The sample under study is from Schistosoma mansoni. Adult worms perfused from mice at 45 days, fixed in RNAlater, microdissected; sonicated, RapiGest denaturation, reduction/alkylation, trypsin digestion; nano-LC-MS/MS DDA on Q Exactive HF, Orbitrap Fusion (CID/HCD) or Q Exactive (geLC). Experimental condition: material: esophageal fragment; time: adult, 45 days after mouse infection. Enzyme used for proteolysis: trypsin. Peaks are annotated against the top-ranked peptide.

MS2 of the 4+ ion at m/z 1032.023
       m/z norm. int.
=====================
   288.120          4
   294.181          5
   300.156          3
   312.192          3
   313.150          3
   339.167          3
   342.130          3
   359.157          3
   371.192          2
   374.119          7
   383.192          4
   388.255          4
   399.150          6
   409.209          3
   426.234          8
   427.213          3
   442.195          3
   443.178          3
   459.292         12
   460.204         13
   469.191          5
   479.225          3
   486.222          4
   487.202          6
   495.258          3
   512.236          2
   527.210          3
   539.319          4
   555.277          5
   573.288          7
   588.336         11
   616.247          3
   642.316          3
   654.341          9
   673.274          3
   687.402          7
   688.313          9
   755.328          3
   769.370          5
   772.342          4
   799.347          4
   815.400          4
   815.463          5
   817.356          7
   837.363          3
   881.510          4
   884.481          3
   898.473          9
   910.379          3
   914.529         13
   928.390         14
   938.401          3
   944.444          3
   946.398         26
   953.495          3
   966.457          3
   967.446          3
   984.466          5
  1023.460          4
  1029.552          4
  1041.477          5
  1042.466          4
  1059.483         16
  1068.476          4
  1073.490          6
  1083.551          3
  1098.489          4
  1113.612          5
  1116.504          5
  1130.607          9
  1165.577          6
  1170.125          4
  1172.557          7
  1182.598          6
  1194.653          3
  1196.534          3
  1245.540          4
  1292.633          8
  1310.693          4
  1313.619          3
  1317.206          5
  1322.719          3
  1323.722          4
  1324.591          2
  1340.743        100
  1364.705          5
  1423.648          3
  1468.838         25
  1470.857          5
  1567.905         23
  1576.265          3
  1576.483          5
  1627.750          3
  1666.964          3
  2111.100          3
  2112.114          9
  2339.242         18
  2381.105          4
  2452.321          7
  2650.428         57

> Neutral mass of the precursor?
M = (m/z − 1.00728) × 4 = 4124.063 Da.

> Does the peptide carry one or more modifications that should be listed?
No.

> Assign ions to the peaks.
288.120 = int GET | 294.181 = int PTL-18 | 300.156 = int EIG | 312.192 = int PTL | 313.150 = b3-18 | 359.157 = int TQE | 371.192 = int QEL | 374.119 = int DEE | 388.255 = y3 | 426.234 = int PTLN | 442.195 = b4-18 | 443.178 = b4-17 | 459.292 = y4 | 460.204 = b4 | 486.222 = int QELD | 487.202 = int ELDE | 539.319 = int PTLNL | 555.277 = b5-18 | 573.288 = b5 | 588.336 = y5 | 654.341 = int PTLNLD | 687.402 = y6 | 688.313 = b6 | 799.347 = b7-18 | 815.463 = y7 | 817.356 = b7 | 914.529 = y8 | 928.390 = b8-18 | 946.398 = b8 | 1029.552 = y9 | 1041.477 = b9-18 | 1059.483 = b9 | 1098.489 = b10-18 | 1116.504 = b10 | 1130.607 = y10 | 1170.125 = y21(2+) | 1245.540 = b11 | 1317.206 = y24-17(2+) | 1322.719 = y12-18 | 1323.722 = y12-17 | 1340.743 = y12 | 1468.838 = y13 | 1567.905 = y14 | 1666.964 = y15 | 2112.114 = y19 | 2339.242 = y21 | 2452.321 = y22 | 2650.428 = y24

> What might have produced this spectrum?
  TTQELDEEIGETEPTLNLDDNTVVKPLTDVQVEALQK	high, 99%

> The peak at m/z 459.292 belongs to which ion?
The peak at m/z 459.292 belongs to y4, i.e. the last 4 residues (ALQK), charge 1+.

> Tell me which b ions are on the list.
b4, b5, b6, b7, b8, b9, b10 and b11.

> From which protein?
Family C2 unassigned peptidase (C02 family) (A0A3Q0KJ03), residues 580 to 616.

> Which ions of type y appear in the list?
y3, y4, y5, y6, y7, y8, y9, y10, y12, y13, y14, y15, y19, y21, y22 and y24.